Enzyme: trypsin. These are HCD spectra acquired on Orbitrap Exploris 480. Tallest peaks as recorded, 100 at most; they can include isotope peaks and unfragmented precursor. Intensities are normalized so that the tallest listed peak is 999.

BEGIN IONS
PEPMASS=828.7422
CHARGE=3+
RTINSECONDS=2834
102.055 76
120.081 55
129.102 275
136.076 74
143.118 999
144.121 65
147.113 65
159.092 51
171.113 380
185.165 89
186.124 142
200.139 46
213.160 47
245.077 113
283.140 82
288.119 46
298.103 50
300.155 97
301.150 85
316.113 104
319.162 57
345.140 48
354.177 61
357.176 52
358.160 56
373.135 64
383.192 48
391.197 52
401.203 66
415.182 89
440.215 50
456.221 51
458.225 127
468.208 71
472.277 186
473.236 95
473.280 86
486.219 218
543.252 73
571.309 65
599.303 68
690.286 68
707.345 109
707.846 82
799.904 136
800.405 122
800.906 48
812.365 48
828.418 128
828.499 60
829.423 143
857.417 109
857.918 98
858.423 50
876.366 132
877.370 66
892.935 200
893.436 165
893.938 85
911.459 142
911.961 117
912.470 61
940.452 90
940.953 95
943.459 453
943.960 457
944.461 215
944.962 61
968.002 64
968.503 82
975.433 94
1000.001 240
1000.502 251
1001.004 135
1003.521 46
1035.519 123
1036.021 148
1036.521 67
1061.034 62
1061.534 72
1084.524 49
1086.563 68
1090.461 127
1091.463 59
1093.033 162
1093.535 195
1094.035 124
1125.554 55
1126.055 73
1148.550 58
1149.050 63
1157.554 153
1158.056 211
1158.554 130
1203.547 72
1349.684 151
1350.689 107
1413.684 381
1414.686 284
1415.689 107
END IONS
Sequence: GIEDALTADGKPLLDVWM(ox)SHGDK
ID confidence: 99%
Modified residues: oxidation on M18
Formula: C108H170N28O37S
Precursor mass error: +1.8 ppm
Intensity explained: 86%
Backbone bonds with an ion: 18 of 22
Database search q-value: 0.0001
Observed mass: 2483.205 Da
Residues whose order the peaks leave open: G1-I2, G10-K11, P12-L13, G21-D22
Fragment matches:
| m/z | ion |
|---|---|
| 102.055 | imm E |
| 129.102 | y1-18 |
| 143.118 | a2 |
| 144.121 | a2 isotope |
| 147.113 | y1 |
| 159.092 | imm W |
| 171.113 | b2 |
| 186.124 | internal GK |
| 245.077 | internal ED |
| 288.119 | internal TAD |
| 298.103 | internal EDA-18 |
| 300.155 | b3 |
| 301.150 | y3-18 |
| 316.113 | internal EDA |
| 319.162 | y3 |
| 345.140 | internal TADG |
| 358.160 | internal IED |
| 401.203 | internal DALT |
| 415.182 | b4 |
| 456.221 | y4 |
| 458.225 | a5 |
| 468.208 | b5-18 |
| 486.219 | b5 |
| 543.252 | y5 |
| 571.309 | a6 |
| 599.303 | b6 |
| 690.286 | y6 |
| 707.345 | y12^2+ |
| 707.846 | y12^2+ isotope |
| 799.904 | y14^2+ |
| 800.405 | y14^2+ isotope |
| 800.906 | y14^2+ 2nd isotope |
| 812.365 | y7-64 |
| 857.417 | y15^2+ |
| 857.918 | y15^2+ isotope |
| 858.423 | y15^2+ 2nd isotope |
| 876.366 | y7 |
| 877.370 | y7 isotope |
| 892.935 | y16^2+ |
| 893.436 | y16^2+ isotope |
| 893.938 | y16^2+ 2nd isotope |
| 911.459 | y17-64^2+ |
| 911.961 | y17-64^2+ isotope |
| 912.470 | y17-64^2+ 2nd isotope |
| 943.459 | y17^2+ |
| 943.960 | y17^2+ isotope |
| 944.461 | y17^2+ 2nd isotope |
| 944.962 | y17^2+ 3rd isotope |
| 968.002 | y18-64^2+ |
| 968.503 | y18-64^2+ isotope |
| 975.433 | y8 |
| 1000.001 | y18^2+ |
| 1000.502 | y18^2+ isotope |
| 1001.004 | y18^2+ 2nd isotope |
| 1003.521 | y19-64^2+ |
| 1035.519 | y19^2+ |
| 1036.021 | y19^2+ isotope |
| 1036.521 | y19^2+ 2nd isotope |
| 1061.034 | y20-64^2+ |
| 1061.534 | y20-64^2+ isotope |
| 1084.524 | y20-17^2+ |
| 1090.461 | y9 |
| 1091.463 | y9 isotope |
| 1093.033 | y20^2+ |
| 1093.535 | y20^2+ isotope |
| 1094.035 | y20^2+ 2nd isotope |
| 1125.554 | y21-64^2+ |
| 1126.055 | y21-64^2+ isotope |
| 1148.550 | y21-18^2+ |
| 1149.050 | y21-18^2+ isotope |
| 1157.554 | y21^2+ |
| 1158.056 | y21^2+ isotope |
| 1158.554 | y21^2+ 2nd isotope |
| 1203.547 | y10 |
| 1349.684 | y12-64 |
| 1350.689 | y12-64 isotope |
| 1413.684 | y12 |
| 1414.686 | y12 isotope |
| 1415.689 | y12 2nd isotope |